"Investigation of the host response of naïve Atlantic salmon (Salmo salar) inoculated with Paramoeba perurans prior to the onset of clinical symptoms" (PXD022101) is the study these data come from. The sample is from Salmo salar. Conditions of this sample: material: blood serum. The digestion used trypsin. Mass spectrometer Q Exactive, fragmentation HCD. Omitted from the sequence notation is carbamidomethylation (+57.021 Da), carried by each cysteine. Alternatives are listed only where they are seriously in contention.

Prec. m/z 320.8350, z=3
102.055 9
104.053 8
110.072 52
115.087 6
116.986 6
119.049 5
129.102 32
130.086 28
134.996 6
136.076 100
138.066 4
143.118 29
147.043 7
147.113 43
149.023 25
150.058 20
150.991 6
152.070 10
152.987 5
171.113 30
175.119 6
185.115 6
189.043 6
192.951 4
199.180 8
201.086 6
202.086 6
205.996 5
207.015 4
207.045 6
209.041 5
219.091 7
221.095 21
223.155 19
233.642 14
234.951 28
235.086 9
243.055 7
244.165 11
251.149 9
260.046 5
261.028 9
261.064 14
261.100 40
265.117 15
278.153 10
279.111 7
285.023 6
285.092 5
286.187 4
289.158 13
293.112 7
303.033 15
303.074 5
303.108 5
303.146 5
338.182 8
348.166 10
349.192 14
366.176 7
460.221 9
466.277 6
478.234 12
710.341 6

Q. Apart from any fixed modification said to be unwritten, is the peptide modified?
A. No reportable modification.

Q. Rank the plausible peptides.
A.
1) HIDEYRK (prob. 85%)
2) other (prob. 15%)

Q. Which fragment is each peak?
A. y1 147.113, y3 466.277, y3²⁺ 233.642, y5 710.341, b2 251.149, b3 366.176, y1-H2O 129.102, y1-NH3 130.086, y2-NH3 286.187, y4-H2O²⁺ 289.158, b3-H2O 348.166, a2 223.155, a3 338.182, imm(E) 102.055, imm(H) 110.072, imm(Y) 136.076

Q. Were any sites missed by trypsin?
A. The number of missed sites is 1: after R6.

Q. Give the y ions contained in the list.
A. y1, y3 and y5.

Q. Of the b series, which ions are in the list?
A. b2 and b3.